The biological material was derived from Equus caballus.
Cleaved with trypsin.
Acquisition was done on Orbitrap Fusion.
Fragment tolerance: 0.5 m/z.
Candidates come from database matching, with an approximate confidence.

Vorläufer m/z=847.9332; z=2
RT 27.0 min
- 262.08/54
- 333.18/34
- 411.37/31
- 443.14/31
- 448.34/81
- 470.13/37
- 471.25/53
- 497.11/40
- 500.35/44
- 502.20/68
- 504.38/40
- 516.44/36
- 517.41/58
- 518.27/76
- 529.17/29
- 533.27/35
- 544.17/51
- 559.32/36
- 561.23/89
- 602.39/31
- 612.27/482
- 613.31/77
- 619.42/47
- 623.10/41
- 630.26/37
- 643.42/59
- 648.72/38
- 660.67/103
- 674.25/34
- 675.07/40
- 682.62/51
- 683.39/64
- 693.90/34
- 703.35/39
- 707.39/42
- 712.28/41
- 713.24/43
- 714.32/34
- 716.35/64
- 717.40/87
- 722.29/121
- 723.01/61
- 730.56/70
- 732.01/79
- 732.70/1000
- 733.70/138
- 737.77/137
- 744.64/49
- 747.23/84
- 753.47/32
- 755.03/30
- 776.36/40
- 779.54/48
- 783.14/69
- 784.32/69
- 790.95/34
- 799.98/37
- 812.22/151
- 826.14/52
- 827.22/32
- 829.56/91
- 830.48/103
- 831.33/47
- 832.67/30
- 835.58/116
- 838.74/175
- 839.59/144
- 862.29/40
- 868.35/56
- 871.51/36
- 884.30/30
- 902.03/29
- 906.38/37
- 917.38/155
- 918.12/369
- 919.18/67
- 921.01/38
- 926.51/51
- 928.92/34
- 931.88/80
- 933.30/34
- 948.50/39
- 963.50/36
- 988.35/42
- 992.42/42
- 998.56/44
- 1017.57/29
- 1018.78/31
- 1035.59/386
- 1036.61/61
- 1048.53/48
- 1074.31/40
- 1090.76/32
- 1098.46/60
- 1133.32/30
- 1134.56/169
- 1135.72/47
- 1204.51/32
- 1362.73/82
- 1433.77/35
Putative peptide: NFADLVSIQSESEKK (99%)
PTMs: none
Elemental formula: C73H119N19O27
Error: -0.3 ppm
Explained intensity: 23%
Bond coverage: 9 of 14
Taxon: Equus caballus
Observed mass: 1693.852 Da
Marked peaks:
mz,ion
707.39,y6
835.58,y7
948.50,y8
1035.59,y9
1134.56,y10
1362.73,y12
1433.77,y13
717.40,y13++
262.08,b2
333.18,b3
448.34,b4
561.23,b5
747.23,b7
1204.51,b11
602.39,y5-H2O
1017.57,y9-H2O
544.17,b5-NH3
643.42,b6-NH3
533.27,a5
838.74,p-H2O++
1036.61,y9 iso1
1135.72,y10 iso1